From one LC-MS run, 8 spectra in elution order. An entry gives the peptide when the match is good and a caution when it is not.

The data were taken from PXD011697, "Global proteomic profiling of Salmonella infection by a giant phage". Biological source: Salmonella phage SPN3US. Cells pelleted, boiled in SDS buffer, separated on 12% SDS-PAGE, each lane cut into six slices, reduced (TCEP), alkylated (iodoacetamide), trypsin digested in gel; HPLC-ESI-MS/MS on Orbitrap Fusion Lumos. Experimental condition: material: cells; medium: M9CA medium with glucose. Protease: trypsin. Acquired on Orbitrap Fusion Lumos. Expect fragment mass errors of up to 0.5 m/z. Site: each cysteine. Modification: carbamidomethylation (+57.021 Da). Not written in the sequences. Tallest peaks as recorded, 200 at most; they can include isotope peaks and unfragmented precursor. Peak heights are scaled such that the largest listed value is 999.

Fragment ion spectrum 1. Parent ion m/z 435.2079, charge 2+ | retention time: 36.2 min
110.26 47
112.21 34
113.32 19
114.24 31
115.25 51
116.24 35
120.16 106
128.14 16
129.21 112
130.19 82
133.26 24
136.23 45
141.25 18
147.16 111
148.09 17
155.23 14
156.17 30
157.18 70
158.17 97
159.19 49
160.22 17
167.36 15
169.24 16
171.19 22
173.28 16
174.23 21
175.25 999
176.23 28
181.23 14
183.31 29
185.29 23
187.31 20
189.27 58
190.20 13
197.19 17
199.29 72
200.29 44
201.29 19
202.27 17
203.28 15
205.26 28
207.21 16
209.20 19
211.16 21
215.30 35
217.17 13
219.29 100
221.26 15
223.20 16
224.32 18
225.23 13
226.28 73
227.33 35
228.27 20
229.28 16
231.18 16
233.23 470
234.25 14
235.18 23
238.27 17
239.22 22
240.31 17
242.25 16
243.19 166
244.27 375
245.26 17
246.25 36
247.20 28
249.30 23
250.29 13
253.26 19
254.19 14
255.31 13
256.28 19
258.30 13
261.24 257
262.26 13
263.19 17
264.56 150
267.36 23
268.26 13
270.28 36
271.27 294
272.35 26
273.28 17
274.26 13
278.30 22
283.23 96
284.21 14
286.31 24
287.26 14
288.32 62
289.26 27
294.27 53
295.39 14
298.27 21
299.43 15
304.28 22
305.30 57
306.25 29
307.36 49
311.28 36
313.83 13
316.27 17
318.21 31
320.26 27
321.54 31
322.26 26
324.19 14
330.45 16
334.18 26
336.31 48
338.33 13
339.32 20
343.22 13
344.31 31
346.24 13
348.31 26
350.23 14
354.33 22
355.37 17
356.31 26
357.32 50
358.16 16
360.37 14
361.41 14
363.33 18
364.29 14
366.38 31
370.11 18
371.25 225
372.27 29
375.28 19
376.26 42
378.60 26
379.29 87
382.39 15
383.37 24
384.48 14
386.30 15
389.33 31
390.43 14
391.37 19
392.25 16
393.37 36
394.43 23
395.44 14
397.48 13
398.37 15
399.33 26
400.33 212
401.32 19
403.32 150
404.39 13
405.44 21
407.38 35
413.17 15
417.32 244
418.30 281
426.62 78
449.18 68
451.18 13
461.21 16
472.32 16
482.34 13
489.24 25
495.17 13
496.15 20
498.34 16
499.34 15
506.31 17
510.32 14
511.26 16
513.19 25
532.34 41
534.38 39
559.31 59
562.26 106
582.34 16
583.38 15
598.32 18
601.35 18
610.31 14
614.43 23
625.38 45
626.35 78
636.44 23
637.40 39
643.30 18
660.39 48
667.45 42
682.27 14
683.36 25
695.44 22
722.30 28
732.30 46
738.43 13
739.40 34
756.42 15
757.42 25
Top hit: M[+15.9949]YSDIPK
How sure: 0.60
Other contenders: M[+15.9949]YSDLPK (0.30)
The sequence fits with Ile and with Leu.
Annotated peaks for the first candidate: 120.16 a1; 129.21 y1-H2O; 136.23 immonium Y; 147.16 y1; 244.27 y2; 271.27 y5-H2O++; 283.23 a2; 311.28 b2; 357.32 y3; 358.16 y3 iso1; 513.19 b4; 626.35 b5

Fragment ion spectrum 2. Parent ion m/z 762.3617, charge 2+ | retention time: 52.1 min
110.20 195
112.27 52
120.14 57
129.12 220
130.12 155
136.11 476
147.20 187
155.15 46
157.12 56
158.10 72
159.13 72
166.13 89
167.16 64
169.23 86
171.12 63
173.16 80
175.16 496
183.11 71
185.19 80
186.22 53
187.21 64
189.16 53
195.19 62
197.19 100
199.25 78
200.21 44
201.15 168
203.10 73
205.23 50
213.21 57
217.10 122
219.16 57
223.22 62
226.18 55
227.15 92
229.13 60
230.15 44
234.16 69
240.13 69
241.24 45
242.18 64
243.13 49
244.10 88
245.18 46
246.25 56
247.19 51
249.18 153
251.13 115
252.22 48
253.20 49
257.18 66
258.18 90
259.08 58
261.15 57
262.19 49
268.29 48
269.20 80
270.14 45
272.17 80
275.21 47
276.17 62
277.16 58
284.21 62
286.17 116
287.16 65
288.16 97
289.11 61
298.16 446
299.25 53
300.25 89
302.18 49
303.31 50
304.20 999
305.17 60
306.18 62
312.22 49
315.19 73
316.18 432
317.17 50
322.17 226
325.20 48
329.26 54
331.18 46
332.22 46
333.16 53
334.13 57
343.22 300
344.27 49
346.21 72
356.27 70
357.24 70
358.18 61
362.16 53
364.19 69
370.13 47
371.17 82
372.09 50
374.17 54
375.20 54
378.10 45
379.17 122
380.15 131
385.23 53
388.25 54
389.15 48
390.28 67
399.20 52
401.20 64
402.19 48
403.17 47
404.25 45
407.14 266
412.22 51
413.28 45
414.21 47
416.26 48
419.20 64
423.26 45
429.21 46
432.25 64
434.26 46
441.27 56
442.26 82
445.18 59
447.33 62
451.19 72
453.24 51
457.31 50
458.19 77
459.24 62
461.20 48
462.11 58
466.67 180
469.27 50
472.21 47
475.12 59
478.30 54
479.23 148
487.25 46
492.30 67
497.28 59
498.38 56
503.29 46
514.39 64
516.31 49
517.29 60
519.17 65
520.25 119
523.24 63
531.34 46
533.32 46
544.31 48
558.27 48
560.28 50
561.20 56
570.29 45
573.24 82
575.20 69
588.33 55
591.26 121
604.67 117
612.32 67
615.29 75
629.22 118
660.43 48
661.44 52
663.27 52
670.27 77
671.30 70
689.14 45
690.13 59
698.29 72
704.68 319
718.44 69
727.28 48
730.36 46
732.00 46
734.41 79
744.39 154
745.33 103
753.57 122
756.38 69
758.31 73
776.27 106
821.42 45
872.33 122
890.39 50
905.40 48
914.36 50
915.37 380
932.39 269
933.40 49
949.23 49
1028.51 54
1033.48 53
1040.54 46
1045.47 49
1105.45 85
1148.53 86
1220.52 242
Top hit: DSIYIPMERDER
How sure: 0.99
Calculated monoisotopic mass: 1522.7086 Da
Explained intensity: 27%
Backbone bonds with an ion: 8 of 11
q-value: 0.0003
Residues the ladder does not order: P6-R9
Annotated peaks: 136.11 immonium Y; 175.16 y1; 185.19 b2-H2O; 203.10 b2; 286.17 y2-H2O; 288.16 a3; 298.16 b3-H2O; 304.20 y2; 316.18 b3; 419.20 y3; 461.20 b4-H2O; 466.67 y7++; 479.23 b4; 704.68 y11++; 753.57 parent-H2O++; 932.39 y7; 933.40 y7 iso1; 1105.45 b9; 1220.52 b10

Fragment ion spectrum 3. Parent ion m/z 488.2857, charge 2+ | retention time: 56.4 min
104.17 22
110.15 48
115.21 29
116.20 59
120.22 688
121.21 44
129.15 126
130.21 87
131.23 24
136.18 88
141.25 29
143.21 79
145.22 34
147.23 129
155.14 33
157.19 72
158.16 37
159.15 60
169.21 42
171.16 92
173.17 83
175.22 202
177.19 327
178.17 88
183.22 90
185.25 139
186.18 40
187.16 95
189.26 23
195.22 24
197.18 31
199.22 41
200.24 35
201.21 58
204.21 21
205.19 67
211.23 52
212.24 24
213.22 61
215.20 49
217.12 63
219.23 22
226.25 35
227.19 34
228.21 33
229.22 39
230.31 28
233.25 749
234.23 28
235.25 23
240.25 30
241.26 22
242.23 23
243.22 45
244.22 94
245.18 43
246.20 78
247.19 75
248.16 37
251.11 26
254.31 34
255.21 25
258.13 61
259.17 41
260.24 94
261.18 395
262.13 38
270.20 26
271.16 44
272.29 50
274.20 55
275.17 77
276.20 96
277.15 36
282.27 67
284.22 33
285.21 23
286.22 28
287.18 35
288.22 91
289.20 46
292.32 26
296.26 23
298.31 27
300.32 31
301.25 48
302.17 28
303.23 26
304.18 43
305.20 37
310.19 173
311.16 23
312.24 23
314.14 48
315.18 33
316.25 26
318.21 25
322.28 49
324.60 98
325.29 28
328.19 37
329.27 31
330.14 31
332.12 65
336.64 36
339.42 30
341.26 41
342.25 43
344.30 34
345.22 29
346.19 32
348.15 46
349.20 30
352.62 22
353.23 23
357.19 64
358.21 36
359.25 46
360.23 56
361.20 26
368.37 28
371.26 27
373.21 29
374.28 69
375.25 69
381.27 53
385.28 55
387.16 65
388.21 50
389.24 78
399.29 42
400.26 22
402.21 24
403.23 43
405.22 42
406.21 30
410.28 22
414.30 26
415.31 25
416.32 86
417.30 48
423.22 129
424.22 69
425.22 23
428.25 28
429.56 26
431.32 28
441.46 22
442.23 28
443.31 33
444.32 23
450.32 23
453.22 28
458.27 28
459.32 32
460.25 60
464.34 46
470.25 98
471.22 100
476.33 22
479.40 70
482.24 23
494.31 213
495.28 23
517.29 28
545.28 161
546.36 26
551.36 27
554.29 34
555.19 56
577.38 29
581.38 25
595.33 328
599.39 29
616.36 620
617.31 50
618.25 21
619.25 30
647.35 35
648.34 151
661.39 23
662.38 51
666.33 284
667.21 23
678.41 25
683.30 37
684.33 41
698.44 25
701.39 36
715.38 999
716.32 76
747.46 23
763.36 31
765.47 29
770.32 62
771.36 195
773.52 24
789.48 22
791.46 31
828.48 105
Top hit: FLVAEQLR
How sure: 0.95
Calculated monoisotopic mass: 974.5549 Da
Explained intensity: 27%
Backbone bonds with an ion: 7 of 7
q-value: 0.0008
Residues the ladder does not order: none
Annotated peaks: 175.22 y1; 233.25 a2; 261.18 b2; 288.22 y2; 342.25 b3-H2O; 360.23 b3; 416.32 y3; 431.32 b4; 545.28 y4; 546.36 y4 iso1; 616.36 y5; 617.31 y5 iso1; 715.38 y6; 716.32 y6 iso1; 828.48 y7

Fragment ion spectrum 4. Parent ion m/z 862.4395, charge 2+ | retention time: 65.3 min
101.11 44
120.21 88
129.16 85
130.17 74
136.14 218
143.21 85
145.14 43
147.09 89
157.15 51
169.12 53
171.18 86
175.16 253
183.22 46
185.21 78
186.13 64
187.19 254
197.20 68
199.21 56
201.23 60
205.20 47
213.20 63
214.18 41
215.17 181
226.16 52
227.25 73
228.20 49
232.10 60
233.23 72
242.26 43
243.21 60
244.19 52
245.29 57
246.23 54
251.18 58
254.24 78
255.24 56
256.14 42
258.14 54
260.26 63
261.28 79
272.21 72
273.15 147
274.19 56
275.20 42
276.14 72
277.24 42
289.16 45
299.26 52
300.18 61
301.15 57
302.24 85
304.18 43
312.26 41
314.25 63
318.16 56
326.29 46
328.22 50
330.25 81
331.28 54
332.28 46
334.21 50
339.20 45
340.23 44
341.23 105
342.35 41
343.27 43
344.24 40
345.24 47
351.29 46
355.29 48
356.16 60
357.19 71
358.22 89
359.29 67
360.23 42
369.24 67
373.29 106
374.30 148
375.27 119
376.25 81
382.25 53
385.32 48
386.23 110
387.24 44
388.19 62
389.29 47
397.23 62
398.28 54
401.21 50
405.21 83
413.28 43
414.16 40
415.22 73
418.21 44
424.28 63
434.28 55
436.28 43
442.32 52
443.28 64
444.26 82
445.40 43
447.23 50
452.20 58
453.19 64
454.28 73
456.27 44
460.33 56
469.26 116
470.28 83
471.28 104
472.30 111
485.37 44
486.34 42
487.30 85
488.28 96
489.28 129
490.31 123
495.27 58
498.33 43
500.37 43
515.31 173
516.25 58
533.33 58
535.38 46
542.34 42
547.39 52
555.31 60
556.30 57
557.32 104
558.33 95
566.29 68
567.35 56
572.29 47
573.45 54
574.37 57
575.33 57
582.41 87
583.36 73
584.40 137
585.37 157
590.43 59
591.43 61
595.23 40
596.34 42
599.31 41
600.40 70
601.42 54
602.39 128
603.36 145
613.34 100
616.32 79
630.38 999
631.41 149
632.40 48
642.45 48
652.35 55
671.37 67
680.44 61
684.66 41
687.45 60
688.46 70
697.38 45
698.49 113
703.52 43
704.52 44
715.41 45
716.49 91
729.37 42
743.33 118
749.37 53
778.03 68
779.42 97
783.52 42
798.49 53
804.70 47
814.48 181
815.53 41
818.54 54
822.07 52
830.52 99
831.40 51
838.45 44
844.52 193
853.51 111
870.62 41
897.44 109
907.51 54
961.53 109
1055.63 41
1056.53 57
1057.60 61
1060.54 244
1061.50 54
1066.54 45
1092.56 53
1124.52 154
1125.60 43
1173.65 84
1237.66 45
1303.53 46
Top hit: TLSGQIYM[+15.9949]AIPQTER
How sure: 0.99
Calculated monoisotopic mass: 1722.8611 Da
Explained intensity: 27%
Backbone bonds with an ion: 12 of 14
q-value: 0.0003
Residues the ladder does not order: T1-L2, G4-Q5
Annotated peaks: 136.14 immonium Y; 157.15 y1-H2O; 175.16 y1; 187.19 a2; 197.20 b2-H2O; 215.17 b2; 302.24 b3; 304.18 y2; 341.23 b4-H2O; 388.19 y3-NH3; 405.21 y3; 469.26 b5-H2O; 487.30 b5; 515.31 y4-H2O; 533.33 y4; 582.41 b6-H2O; 600.40 b6; 613.34 y5-NH3; 630.38 y5; 631.41 y5 iso1; 743.33 y6; 814.48 y7; 815.53 y7 iso1; 853.51 parent-H2O++; 961.53 y8; 1124.52 y9; 1125.60 y9 iso1; 1173.65 b11-H2O; 1237.66 y10

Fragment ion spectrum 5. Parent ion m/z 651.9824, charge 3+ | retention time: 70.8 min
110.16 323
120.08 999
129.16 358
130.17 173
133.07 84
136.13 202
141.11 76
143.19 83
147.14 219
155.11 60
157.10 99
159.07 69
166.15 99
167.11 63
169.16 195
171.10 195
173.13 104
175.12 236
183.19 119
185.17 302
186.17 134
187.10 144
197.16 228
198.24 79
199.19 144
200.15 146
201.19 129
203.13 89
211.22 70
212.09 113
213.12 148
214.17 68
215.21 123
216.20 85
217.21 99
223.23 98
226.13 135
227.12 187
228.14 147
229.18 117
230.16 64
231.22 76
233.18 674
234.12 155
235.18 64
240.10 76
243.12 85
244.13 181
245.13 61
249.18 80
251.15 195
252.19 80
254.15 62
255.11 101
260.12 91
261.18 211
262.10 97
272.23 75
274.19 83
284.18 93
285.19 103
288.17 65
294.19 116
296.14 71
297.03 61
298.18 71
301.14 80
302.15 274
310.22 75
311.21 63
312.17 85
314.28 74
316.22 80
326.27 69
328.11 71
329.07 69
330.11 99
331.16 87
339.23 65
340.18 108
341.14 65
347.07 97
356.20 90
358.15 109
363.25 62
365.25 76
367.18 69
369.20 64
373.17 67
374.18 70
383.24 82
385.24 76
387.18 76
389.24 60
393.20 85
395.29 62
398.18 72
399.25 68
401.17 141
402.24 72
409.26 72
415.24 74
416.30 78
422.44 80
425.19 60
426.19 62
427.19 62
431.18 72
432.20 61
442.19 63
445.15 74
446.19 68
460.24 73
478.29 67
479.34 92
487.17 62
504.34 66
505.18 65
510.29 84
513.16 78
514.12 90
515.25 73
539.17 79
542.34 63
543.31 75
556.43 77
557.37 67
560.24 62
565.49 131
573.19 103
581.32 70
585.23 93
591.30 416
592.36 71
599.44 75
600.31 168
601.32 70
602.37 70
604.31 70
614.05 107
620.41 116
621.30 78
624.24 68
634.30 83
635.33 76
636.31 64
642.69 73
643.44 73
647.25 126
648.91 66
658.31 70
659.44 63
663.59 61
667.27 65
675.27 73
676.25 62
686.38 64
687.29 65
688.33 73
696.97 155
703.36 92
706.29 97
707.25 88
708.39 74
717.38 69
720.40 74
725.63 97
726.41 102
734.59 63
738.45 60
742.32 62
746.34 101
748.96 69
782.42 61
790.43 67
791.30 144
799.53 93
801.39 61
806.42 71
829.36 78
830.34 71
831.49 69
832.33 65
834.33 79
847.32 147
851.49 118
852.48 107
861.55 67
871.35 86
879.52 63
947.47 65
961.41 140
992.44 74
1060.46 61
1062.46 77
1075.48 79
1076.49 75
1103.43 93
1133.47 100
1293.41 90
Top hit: FLSDVVCADLKDPTMDK
How sure: 0.99
Calculated monoisotopic mass: 1952.9224 Da
Explained intensity: 20%
Backbone bonds with an ion: 12 of 16
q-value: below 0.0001
Residues the ladder does not order: F1-L2, S3-D4, P13-T14, M15-D16
Annotated peaks: 120.08 immonium F; 129.16 y1-H2O; 147.14 y1; 233.18 a2; 243.12 b2-H2O; 261.18 b2; 330.11 b3-H2O; 393.20 y3; 591.30 y5; 592.36 y5 iso1; 647.25 y11++; 696.97 y12++; 706.29 y6; 746.34 y13++; 834.33 y7; 847.32 y15++ or b15++; 947.47 y8; 1062.46 y9; 1133.47 y10; 1293.41 y11

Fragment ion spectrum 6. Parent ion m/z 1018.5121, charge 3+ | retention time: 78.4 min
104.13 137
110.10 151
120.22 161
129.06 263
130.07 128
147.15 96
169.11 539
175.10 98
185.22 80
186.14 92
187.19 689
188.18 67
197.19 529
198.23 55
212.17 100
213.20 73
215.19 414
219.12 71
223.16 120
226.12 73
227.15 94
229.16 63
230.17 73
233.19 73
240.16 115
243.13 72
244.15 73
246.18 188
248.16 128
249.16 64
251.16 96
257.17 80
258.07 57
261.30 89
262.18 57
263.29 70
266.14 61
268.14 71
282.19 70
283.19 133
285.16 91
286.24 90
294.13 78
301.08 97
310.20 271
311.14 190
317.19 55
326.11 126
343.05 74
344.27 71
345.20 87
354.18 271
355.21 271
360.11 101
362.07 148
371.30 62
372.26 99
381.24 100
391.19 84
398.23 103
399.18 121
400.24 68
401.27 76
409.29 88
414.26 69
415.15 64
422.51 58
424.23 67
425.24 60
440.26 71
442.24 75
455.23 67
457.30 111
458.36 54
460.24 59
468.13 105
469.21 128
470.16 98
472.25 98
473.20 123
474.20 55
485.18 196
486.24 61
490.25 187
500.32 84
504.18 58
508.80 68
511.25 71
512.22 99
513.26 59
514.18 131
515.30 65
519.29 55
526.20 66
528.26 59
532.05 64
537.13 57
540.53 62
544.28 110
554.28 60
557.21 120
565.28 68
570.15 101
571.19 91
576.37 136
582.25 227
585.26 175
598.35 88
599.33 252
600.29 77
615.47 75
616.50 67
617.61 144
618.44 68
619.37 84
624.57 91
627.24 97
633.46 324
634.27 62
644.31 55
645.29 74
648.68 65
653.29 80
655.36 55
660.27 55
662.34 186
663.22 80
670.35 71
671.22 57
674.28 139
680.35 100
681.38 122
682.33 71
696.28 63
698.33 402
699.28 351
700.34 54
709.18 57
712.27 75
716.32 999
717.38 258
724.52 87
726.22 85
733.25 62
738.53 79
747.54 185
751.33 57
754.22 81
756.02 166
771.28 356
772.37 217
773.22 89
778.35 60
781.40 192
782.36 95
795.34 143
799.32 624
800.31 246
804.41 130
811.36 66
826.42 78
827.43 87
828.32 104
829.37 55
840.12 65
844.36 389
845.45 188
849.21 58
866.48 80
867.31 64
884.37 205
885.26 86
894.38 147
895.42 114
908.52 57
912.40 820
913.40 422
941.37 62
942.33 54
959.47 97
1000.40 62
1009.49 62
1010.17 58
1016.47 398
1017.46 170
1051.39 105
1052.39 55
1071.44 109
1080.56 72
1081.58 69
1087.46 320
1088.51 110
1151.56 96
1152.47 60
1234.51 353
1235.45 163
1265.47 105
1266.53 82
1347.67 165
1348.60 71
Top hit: TLADNFHIPAANMNPVIFAGDKPEQNTK
How sure: 0.99
Calculated monoisotopic mass: 3052.5077 Da
Explained intensity: 40%
Backbone bonds with an ion: 23 of 27
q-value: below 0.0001
Residues the ladder does not order: T1-L2, A3-D4, N5-F6, M13-N14
Annotated peaks: 104.13 immonium M; 110.10 immonium H; 129.06 y1-H2O; 147.15 y1; 187.19 a2; 215.19 b2; 248.16 y2; 268.14 b3-H2O; 362.07 y3; 401.27 b4; 472.25 y4-H2O; 473.20 y4-NH3; 490.25 y4; 576.37 b11++; 619.37 y5; 633.46 b12++; 645.29 b6-NH3; 662.34 b6; 663.22 b6 iso1; 716.32 y6; 717.38 y6 iso1; 756.02 b14++; 771.28 a7; 799.32 b7; 800.31 b7 iso1; 804.41 b15++; 826.42 y7-H2O; 844.36 y7; 845.45 y7 iso1; 894.38 b8-H2O; 912.40 b8; 913.40 b8 iso1; 959.47 y8; 1009.49 b9; 1016.47 y9; 1017.46 y9 iso1; 1071.44 y20++; 1080.56 b10; 1087.46 y10; 1088.51 y10 iso1; 1151.56 b11; 1152.47 b11 iso1; 1234.51 y11; 1235.45 y11 iso1; 1347.67 y12; 1348.60 y12 iso1

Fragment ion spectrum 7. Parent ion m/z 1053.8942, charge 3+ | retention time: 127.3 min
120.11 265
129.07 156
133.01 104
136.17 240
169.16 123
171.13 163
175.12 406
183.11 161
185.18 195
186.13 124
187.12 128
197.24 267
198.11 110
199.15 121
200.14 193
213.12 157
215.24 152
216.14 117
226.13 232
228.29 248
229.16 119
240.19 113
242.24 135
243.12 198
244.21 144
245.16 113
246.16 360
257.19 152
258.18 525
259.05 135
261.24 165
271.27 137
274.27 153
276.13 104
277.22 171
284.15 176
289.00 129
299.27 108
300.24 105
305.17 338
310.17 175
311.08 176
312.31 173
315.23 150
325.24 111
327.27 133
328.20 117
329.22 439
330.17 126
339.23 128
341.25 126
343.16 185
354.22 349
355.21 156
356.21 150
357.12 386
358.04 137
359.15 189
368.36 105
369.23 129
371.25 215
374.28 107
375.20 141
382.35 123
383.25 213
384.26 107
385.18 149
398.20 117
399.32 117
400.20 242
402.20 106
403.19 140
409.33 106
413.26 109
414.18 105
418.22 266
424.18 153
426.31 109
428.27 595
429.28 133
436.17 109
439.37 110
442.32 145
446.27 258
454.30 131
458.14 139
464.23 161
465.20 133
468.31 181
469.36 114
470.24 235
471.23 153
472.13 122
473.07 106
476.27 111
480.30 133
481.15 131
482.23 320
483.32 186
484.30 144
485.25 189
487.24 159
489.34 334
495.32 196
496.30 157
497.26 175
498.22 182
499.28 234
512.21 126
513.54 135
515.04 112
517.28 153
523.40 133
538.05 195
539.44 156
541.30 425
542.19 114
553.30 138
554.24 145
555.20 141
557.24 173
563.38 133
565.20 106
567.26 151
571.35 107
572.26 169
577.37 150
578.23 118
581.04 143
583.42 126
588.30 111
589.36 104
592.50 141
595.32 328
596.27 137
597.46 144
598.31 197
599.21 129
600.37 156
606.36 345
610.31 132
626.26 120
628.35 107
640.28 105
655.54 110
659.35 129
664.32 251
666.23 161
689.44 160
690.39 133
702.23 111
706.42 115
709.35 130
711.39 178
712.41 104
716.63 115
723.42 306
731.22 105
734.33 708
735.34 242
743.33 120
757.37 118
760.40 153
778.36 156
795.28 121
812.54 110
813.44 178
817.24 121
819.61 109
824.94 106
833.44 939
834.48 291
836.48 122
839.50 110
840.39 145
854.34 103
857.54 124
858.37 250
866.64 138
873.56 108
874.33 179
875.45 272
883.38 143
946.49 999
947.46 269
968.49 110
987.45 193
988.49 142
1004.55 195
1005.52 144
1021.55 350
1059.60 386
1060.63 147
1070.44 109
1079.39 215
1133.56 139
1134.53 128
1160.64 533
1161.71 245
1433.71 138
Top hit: SGIAVLSTFQPQQQLQCLTLLVQCSLAR
How sure: 0.99
Calculated monoisotopic mass: 3158.6580 Da
Explained intensity: 27%
Backbone bonds with an ion: 17 of 27
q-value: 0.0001
Residues the ladder does not order: S1-I3, T8-Q10, P11-Q16, C17-L18
Annotated peaks: 120.11 immonium F; 175.12 y1; 246.16 y2; 258.18 b3; 329.22 b4; 341.25 y3-H2O; 359.15 y3; 428.27 b5; 446.27 y4; 541.30 b6; 542.19 b6 iso1; 588.30 y5-H2O; 606.36 y5; 610.31 b7-H2O; 628.35 b7; 711.39 b8-H2O; 712.41 b8-H2O iso1; 734.33 y6; 735.34 y6 iso1; 833.44 y7; 834.48 y7 iso1; 946.49 y8; 947.46 y8 iso1; 1004.55 b10; 1005.52 b10 iso1; 1059.60 y9; 1060.63 y9 iso1; 1160.64 y10; 1161.71 y10 iso1; 1433.71 y12

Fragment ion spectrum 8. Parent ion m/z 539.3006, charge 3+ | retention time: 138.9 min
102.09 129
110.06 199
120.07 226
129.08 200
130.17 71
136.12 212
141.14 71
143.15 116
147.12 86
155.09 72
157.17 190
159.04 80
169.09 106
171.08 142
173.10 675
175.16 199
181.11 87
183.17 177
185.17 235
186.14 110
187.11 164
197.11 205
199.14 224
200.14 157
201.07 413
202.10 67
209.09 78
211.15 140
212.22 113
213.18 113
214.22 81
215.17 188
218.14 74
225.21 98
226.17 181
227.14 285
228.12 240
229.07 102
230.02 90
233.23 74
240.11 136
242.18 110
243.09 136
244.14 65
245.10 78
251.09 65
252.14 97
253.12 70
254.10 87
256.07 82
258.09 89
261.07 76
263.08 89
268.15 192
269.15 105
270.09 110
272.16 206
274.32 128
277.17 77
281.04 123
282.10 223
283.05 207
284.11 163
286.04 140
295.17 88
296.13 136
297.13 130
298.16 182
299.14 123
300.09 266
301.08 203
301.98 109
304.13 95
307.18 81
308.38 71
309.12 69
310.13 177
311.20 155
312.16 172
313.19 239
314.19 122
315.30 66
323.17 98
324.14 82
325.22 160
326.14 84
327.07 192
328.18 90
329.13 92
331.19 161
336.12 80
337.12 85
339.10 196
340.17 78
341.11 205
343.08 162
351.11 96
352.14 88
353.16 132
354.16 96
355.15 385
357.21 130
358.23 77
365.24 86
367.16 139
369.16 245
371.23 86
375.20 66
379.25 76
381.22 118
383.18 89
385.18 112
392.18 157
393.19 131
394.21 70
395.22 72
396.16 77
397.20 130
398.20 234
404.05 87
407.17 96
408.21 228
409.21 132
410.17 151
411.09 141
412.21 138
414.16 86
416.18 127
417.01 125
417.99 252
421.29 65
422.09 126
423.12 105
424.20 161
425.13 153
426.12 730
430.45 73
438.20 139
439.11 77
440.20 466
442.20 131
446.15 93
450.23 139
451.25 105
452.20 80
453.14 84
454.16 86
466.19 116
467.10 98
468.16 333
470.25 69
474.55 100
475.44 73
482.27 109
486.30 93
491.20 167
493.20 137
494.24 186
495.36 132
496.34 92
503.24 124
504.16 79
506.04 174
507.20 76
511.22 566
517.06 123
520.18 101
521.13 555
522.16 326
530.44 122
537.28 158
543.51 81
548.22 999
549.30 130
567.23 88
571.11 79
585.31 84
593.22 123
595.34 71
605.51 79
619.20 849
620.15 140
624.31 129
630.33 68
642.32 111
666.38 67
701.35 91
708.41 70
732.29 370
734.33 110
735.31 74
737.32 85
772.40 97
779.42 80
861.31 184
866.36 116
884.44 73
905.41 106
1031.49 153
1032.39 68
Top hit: SLALTVGLELAGCGVR
How sure: 0.99
Calculated monoisotopic mass: 1614.8763 Da
Explained intensity: 19%
Backbone bonds with an ion: 13 of 15
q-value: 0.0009
Residues the ladder does not order: S1-L2, G14-V15
Annotated peaks: 173.10 a2; 175.16 y1; 201.07 b2; 272.16 b3; 331.19 y3; 385.18 b4; 468.16 b5-H2O; 486.30 b5; 491.20 y4; 548.22 y5; 549.30 y5 iso1; 585.31 b6; 619.20 y6; 620.15 y6 iso1; 642.32 b7; 708.41 y14++; 732.29 y7; 861.31 y8; 884.44 b9; 1031.49 y10; 1032.39 y10 iso1